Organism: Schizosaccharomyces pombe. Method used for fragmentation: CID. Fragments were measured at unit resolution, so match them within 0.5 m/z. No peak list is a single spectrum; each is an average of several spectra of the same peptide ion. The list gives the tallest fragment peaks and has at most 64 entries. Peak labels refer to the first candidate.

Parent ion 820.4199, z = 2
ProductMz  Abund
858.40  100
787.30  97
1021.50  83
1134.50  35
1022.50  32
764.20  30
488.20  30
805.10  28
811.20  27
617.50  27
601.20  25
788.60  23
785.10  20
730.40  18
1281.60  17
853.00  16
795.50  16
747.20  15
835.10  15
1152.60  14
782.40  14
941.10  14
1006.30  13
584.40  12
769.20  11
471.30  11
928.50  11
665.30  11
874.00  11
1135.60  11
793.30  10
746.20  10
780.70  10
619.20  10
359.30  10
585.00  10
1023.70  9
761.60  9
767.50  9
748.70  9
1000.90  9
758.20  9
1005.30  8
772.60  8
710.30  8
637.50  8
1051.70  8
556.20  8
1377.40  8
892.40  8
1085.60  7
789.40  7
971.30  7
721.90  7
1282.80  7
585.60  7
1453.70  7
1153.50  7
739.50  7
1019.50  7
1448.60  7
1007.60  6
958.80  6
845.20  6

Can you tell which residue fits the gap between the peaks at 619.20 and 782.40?
The interval measures 163.20 and matches tyrosine (Y), residue mass 163.06.

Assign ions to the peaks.
- 488.20: y4
- 617.50: y5 +E
- 730.40: y6 +L
- 787.30: y7 +G
- 858.40: y8 +A
- 1021.50: y9 +Y
- 1134.50: y10 +L
- 1453.70: y13 +GDF
- 619.20: b6
- 782.40: b7 +Y
- 1152.60: b11
- 471.30: y4-NH3
- 601.20: b6-H2O
- 764.20: b7-H2O
- 892.40: b9-H2O
- 1448.60: b14-NH3
- 359.30: y3 or b4
- 1281.60: y11 or b12
- 811.20: parent-H2O 2+
- 1022.50: y9 isotope
- 1135.60: y10 isotope
- 1153.50: b11 isotope

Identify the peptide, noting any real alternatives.
SVGDFLYAGLEELAR
Match confidence: confident, 99%

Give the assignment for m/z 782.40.
m/z 782.40 is due to b7, that is, the first 7 residues (SVGDFLY), charge 1+.